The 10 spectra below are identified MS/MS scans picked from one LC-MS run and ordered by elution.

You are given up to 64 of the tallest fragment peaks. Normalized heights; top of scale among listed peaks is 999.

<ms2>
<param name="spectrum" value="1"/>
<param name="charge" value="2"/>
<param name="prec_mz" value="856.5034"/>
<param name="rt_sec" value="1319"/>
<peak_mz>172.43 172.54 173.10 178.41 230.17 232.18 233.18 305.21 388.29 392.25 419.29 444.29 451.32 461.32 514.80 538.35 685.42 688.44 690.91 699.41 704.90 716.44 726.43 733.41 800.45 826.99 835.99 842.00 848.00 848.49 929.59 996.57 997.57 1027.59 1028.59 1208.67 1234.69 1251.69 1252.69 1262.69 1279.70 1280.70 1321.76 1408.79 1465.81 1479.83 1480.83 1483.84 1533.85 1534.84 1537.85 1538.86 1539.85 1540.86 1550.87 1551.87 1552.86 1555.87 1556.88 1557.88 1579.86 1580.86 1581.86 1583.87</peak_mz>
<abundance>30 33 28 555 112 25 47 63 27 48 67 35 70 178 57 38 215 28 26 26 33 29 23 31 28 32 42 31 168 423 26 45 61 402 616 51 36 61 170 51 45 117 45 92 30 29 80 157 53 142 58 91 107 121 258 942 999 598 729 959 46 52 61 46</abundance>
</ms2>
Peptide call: [+304.2071]-RPSAPVDFSK[+304.2071] 0.90
Explained intensity: 14%
Cleavages seen: 6 of 9
Observed mass: 1710.992 Da
Order taken from the database: P2-A4, P5-V6
Fragment annotation:
  305.21 tag ion
  451.32 y1
  461.32 b1
  538.35 y2
  685.42 y3
  688.44 a4
  699.41 b4-NH3
  716.44 b4
  800.45 y4
  848.00 parent-NH3++
  996.57 y6
  1027.59 b7
  1251.69 y9

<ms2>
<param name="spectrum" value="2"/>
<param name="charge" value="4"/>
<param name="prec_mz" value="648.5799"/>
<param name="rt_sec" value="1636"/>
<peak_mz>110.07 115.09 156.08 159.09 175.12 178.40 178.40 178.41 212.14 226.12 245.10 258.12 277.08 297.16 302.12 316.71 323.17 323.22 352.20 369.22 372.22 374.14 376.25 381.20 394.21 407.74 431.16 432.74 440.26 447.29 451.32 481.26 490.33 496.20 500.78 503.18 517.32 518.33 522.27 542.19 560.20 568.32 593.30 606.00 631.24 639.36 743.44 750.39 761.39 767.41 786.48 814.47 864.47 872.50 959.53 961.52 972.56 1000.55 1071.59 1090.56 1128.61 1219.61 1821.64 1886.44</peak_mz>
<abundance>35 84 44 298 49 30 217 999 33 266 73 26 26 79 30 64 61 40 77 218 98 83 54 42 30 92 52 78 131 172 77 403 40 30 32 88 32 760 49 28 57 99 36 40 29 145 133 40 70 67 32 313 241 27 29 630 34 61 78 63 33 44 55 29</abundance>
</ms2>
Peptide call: [+304.2071]-AAAPQAWAGPM[+15.9949]EEPPQAQAPPR 0.99
Explained intensity: 69%
Cleavages seen: 18 of 21
Observed mass: 2590.290 Da
Order taken from the database: P4-Q5, P10-M11
Fragment annotation:
  159.09 immonium W
  175.12 y1
  226.12 internal-PQ
  245.10 internal-PM[+15.9949]
  258.12 internal-AW
  277.08 internal-M[+15.9949]E
  297.16 internal-APQ
  302.12 internal-GPM[+15.9949]
  323.17 internal-PPQ
  352.20 y3-NH3
  369.22 y3
  374.14 internal-PM[+15.9949]E
  376.25 b1
  394.21 internal-PPQA
  431.16 internal-GPM[+15.9949]E
  432.74 y8++
  440.26 y4
  447.29 b2
  481.26 y9++
  490.33 a3
  503.18 internal-PM[+15.9949]EE
  518.33 b3
  522.27 internal-PPQAQ
  568.32 y5
  593.30 internal-PPQAQA
  639.36 y6
  743.44 b5
  750.39 y7-NH3
  767.41 y7
  786.48 a6
  814.47 b6
  864.47 y8
  961.52 y9
  972.56 a7
  1000.55 b7
  1071.59 b8
  1090.56 y10
  1128.61 b9
  1219.61 y11

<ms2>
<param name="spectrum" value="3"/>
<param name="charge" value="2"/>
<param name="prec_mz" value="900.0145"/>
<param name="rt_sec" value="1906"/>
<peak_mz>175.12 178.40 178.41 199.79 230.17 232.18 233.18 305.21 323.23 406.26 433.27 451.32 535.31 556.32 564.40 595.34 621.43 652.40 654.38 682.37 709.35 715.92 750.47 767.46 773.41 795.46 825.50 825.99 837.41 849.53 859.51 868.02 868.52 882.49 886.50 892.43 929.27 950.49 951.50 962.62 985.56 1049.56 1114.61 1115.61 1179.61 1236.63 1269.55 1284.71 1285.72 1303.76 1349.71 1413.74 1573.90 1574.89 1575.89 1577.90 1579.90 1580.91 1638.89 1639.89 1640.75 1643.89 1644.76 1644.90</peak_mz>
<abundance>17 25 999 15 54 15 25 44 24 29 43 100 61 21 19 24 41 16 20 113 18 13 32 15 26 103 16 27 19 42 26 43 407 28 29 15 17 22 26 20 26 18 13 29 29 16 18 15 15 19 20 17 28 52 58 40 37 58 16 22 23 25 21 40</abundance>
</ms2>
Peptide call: [+304.2071]-QM[+15.9949]EQIVEGIK[+304.2071] 0.90
Explained intensity: 18%
Cleavages seen: 8 of 9
Observed mass: 1798.014 Da
Order taken from the database: M2-E3
Fragment annotation:
  305.21 tag ion
  433.27 b1
  451.32 y1
  564.40 y2
  621.43 y3
  709.35 b3
  750.47 y4
  773.41 b4-CH4SO
  837.41 b4
  849.53 y5
  868.02 parent-CH4SO++
  886.50 b5-CH4SO
  950.49 b5
  962.62 y6
  985.56 b6-CH4SO
  1049.56 b6
  1114.61 b7-CH4SO
  1284.71 b9-CH4SO
  1285.72 b9-CH4SO isotope

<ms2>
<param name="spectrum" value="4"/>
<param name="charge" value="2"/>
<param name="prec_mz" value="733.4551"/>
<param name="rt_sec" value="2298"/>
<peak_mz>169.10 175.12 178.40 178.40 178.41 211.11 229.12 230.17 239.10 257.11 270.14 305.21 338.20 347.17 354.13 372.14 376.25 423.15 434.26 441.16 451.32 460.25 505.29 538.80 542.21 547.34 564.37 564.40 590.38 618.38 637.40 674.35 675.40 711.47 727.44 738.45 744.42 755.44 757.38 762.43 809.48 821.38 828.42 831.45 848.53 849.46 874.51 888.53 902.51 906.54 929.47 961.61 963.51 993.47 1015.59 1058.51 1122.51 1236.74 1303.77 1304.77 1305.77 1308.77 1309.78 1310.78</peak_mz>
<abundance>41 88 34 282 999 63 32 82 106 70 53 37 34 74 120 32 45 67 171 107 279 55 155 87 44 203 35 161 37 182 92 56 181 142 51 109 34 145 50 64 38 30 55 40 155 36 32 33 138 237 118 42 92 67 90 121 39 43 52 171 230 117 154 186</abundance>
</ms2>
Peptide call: [+304.2071]-AEIHFLK[+304.2071] 0.99
Explained intensity: 24%
Cleavages seen: 6 of 6
Observed mass: 1464.896 Da
Order taken from the database: none
Fragment annotation:
  305.21 tag ion
  376.25 b1
  451.32 y1
  505.29 b2
  564.40 y2
  590.38 a3
  618.38 b3
  711.47 y3
  727.44 a4
  755.44 b4
  848.53 y4
  874.51 a5
  902.51 b5
  961.61 y5
  1015.59 b6

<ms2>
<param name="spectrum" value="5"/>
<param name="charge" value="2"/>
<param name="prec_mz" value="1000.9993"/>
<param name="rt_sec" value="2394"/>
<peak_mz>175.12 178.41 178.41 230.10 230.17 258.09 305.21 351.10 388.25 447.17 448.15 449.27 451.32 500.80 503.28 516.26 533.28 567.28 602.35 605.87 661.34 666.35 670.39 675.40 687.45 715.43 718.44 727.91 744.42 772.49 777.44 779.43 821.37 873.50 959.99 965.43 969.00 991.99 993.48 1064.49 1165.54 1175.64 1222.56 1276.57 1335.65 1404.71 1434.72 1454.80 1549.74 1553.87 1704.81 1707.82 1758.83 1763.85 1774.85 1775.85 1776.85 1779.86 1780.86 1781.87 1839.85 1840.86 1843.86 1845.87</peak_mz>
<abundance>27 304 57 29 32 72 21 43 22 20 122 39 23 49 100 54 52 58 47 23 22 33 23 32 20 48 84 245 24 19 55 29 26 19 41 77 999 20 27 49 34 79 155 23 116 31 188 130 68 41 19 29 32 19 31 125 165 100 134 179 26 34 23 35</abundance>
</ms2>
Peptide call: [+304.2071]-M[+15.9949]DVLGTVGSC[+57.0215]GAPNFR 0.99
Explained intensity: 46%
Cleavages seen: 11 of 15
Observed mass: 1999.984 Da
Order taken from the database: G8-S9, G11-A12, P13-F15
Fragment annotation:
  175.12 y1
  305.21 tag ion
  503.28 b2-CH4SO
  516.26 y4-NH3
  533.28 y4
  567.28 b2
  602.35 b3-CH4SO
  661.34 y6
  666.35 b3
  715.43 b4-CH4SO
  779.43 b4
  821.37 y7
  873.50 b6-CH4SO
  965.43 y9
  969.00 parent-CH4SO++
  991.99 parent-H2O++
  1064.49 y10
  1165.54 y11
  1222.56 y12
  1335.65 y13
  1404.71 b12-CH4SO
  1434.72 y14
  1549.74 y15

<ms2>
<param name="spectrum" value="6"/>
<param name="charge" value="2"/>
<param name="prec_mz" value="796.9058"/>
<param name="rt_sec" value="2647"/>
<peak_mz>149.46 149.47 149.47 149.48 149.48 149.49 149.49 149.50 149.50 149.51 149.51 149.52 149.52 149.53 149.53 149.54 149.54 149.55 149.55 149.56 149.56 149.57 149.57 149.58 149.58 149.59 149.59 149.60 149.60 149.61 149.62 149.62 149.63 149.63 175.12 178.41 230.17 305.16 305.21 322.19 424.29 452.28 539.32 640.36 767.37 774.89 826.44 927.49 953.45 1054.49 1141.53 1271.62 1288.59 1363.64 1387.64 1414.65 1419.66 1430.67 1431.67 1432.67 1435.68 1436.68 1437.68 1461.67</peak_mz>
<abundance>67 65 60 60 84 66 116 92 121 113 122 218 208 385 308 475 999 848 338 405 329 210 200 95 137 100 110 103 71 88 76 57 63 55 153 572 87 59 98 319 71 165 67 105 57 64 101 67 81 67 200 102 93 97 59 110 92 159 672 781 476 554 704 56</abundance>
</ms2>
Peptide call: [+304.2071]-FSTWTNTEFR 0.90
Explained intensity: 13%
Cleavages seen: 7 of 9
Observed mass: 1591.797 Da
Order taken from the database: N6-E8
Fragment annotation:
  175.12 y1
  305.16 y2-NH3
  305.21 tag ion
  322.19 y2
  424.29 a1
  452.28 b1
  539.32 b2
  640.36 b3
  767.37 y6
  826.44 b4
  927.49 b5
  953.45 y7
  1054.49 y8
  1141.53 y9
  1271.62 b8

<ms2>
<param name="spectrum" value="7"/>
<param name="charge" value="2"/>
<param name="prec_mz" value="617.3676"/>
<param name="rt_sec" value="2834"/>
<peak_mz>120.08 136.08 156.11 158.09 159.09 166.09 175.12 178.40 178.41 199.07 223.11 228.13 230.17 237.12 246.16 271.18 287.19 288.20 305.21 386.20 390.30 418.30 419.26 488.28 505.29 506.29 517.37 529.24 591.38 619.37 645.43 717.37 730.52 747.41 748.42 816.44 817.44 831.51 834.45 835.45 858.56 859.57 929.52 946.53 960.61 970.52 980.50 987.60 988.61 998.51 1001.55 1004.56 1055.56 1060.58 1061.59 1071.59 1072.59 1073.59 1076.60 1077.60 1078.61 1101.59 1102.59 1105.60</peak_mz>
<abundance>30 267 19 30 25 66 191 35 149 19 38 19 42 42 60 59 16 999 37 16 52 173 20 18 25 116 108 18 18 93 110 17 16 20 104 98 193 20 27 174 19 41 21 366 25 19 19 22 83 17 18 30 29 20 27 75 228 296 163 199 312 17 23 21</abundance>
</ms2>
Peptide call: [+304.2071]-IVQWDIR 0.99
Explained intensity: 41%
Cleavages seen: 6 of 6
Observed mass: 1232.721 Da
Order taken from the database: none
Fragment annotation:
  158.09 y1-NH3
  159.09 immonium W
  175.12 y1
  228.13 internal-VQ
  271.18 y2-NH3
  288.20 y2
  305.21 tag ion
  386.20 y3-NH3
  390.30 a1
  418.30 b1
  517.37 b2
  529.24 internal-VQWD
  645.43 b3
  717.37 y5
  816.44 y6
  831.51 b4
  946.53 b5

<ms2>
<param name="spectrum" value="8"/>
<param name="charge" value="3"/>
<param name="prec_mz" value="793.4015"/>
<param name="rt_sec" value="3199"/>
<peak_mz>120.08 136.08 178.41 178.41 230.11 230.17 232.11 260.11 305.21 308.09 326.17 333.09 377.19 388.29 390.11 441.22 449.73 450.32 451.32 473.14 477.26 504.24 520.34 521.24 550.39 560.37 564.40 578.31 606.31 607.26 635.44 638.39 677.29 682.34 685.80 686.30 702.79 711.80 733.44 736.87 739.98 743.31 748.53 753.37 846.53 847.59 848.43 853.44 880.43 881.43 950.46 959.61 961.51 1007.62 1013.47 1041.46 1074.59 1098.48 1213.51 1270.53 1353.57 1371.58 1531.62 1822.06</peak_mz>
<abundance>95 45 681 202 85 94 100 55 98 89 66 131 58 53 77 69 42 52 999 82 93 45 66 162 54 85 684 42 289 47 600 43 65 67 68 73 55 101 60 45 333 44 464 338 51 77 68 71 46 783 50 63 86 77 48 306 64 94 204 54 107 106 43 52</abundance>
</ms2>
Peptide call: [+304.2071]-GDEFQC[+57.0215]GDGTC[+57.0215]VLAIK[+304.2071] 0.99
Explained intensity: 63%
Cleavages seen: 14 of 15
Observed mass: 2377.183 Da
Order taken from the database: G1-D2
Fragment annotation:
  120.08 immonium F
  232.11 internal-C[+57.0215]V-CO
  260.11 internal-C[+57.0215]V
  305.21 tag ion
  333.09 internal-C[+57.0215]GD
  390.11 internal-C[+57.0215]GDG
  451.32 y1
  477.26 b2
  564.40 y2
  578.31 a3
  606.31 b3
  635.44 y3
  748.53 y4
  753.37 b4
  847.59 y5
  853.44 a5
  881.43 b5
  1007.62 y6
  1013.47 a6
  1041.46 b6
  1098.48 b7
  1213.51 b8
  1270.53 b9
  1353.57 b10-H2O
  1371.58 b10
  1531.62 b11

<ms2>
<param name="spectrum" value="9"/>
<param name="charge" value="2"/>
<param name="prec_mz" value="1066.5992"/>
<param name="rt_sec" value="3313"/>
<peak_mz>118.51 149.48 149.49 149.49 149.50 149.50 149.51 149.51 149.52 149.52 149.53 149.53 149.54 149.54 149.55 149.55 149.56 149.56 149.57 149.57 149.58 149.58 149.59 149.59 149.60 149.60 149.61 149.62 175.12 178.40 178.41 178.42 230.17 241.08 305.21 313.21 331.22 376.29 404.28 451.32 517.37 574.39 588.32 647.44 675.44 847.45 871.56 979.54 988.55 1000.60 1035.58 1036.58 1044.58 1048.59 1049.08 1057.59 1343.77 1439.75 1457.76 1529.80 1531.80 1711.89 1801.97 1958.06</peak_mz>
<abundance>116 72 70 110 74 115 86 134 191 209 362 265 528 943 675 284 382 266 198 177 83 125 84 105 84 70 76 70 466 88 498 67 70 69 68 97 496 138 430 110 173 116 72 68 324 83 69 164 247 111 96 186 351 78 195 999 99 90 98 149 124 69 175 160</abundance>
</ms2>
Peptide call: [+304.2071]-VLGTPVETIELTEDRR 0.99
Explained intensity: 34%
Cleavages seen: 9 of 15
Observed mass: 2131.184 Da
Order taken from the database: P5-V6, T8-E10, L11-D14
Fragment annotation:
  175.12 y1
  305.21 tag ion
  313.21 y2-H2O
  331.22 y2
  376.29 a1
  404.28 b1
  517.37 b2
  574.39 b3
  647.44 a4
  675.44 b4
  871.56 b6
  979.54 b15++
  1000.60 b7
  1057.59 parent-H2O++
  1343.77 b10
  1439.75 y12-H2O
  1457.76 y12
  1711.89 y15-NH3
  1801.97 b14
  1958.06 b15

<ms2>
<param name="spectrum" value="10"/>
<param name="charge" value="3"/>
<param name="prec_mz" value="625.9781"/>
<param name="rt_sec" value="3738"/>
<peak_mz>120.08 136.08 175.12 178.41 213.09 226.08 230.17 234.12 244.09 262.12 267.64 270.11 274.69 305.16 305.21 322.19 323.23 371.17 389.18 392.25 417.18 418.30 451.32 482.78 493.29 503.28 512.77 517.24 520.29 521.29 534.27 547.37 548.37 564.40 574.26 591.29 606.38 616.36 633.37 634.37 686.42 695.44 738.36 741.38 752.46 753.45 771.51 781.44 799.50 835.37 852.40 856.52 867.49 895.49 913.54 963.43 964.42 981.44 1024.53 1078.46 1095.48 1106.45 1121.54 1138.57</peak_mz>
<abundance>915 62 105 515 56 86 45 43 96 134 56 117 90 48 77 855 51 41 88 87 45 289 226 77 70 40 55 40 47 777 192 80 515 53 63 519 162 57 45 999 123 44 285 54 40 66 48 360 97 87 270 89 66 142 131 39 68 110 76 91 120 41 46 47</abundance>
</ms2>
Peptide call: [+304.2071]-SEIFNENFGPDFR 0.99
Explained intensity: 72%
Cleavages seen: 11 of 12
Observed mass: 1874.912 Da
Order taken from the database: P10-D11
Fragment annotation:
  120.08 immonium F
  175.12 y1
  213.09 internal-PD
  226.08 internal-NE-H2O
  234.12 internal-FN-CO
  244.09 internal-NE
  262.12 internal-FN
  267.64 y4++
  270.11 internal-GPD
  305.16 y2-NH3
  305.21 tag ion
  322.19 y2
  392.25 b1
  417.18 internal-FGPD
  493.29 a2
  503.28 b2-H2O
  517.24 y4-NH3
  521.29 b2
  534.27 y4
  574.26 y5-NH3
  591.29 y5
  606.38 a3
  616.36 b3-H2O
  634.37 b3
  738.36 y6
  753.45 a4
  781.44 b4
  835.37 y7-NH3
  852.40 y7
  867.49 a5
  895.49 b5
  963.43 y8-H2O
  964.42 y8-NH3
  981.44 y8
  1024.53 b6
  1078.46 y9-NH3
  1095.48 y9
  1121.54 b7-NH3
  1138.57 b7

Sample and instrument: The origin of the sample is Homo sapiens. The sample: strain: HCT116; material: cell lysate; extract: soluble fraction after 48-58 °C heat gradient; multiplexed treatments: water control, O-acetyl-ADP-ribose, ADP-ribose, nicotinamide, NAD, AMP (1 mM each). The sample was digested using trypsin. The fragmentation method was HCD, and the measurements were made on Orbitrap Fusion Lumos.